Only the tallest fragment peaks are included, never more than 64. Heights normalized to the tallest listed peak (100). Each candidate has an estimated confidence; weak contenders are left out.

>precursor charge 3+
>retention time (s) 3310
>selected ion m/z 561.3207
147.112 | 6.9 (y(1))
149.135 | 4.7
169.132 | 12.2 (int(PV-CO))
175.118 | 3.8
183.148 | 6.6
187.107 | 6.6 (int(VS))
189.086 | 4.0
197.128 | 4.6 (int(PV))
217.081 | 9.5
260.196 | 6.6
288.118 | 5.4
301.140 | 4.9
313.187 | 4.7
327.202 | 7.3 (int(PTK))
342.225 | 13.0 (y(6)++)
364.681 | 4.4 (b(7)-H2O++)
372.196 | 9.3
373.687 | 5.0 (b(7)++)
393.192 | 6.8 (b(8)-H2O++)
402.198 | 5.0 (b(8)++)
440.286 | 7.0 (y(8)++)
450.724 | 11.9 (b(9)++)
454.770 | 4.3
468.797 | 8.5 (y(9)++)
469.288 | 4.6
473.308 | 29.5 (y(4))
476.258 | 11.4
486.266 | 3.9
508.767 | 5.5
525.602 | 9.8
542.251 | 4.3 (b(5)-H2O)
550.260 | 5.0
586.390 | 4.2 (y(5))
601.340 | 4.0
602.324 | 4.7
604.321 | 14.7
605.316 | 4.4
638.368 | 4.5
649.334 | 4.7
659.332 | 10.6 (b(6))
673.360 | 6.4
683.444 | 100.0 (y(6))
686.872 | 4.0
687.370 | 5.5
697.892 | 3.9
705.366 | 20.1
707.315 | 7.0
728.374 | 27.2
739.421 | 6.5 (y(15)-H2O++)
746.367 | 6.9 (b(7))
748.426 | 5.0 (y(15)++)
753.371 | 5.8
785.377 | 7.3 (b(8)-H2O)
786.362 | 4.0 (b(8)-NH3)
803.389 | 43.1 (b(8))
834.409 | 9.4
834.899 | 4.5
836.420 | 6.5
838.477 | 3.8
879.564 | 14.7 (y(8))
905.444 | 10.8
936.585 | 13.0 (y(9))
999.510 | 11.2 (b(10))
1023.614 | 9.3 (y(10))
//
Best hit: K(cm)TGSQVSGPVPLPTKK (75%)

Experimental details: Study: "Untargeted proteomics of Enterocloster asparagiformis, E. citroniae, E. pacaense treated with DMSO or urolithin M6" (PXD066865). Sample conditions: material: cell lysate; treatment: vehicle (DMSO); time: 4 h. The digestion used trypsin. Mass spectrometer: Orbitrap Fusion.